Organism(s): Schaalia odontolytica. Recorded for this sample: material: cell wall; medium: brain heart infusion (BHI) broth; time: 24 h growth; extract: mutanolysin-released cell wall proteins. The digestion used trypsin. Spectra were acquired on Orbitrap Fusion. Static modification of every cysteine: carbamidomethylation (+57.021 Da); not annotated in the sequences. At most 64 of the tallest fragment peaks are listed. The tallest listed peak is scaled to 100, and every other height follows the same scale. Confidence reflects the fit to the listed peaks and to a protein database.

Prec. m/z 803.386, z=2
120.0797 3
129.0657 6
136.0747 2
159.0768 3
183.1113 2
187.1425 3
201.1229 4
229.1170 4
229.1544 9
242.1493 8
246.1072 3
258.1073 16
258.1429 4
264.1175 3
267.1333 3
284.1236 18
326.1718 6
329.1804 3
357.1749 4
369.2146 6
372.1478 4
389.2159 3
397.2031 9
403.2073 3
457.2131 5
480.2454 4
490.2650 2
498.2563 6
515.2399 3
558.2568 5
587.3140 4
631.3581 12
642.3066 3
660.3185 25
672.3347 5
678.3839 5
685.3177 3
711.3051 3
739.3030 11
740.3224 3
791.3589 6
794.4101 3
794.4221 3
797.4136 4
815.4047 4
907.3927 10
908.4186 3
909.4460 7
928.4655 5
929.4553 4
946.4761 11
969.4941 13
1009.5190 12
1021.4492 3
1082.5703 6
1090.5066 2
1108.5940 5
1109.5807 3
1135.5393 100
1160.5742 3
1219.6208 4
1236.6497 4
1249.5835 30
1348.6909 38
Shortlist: {"IQFTPDLMPADITGS": "90%"}
Backbone bonds with an ion: 7 of 14 | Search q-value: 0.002 | Neutral mass: 1604.757 Da | Specificity: one end was not made by the enzyme
Assignments: 120.0797 (imm F), 242.1493 (b2), 246.1072 (y3-H2O), 264.1175 (y3), 389.2159 (b3), 490.2650 (b4), 587.3140 (b5), 642.3066 (y7-H2O), 660.3185 (y7), 685.3177 (b6-NH3), 791.3589 (y8), 797.4136 (b7-H2O), 928.4655 (b8-H2O), 946.4761 (b8)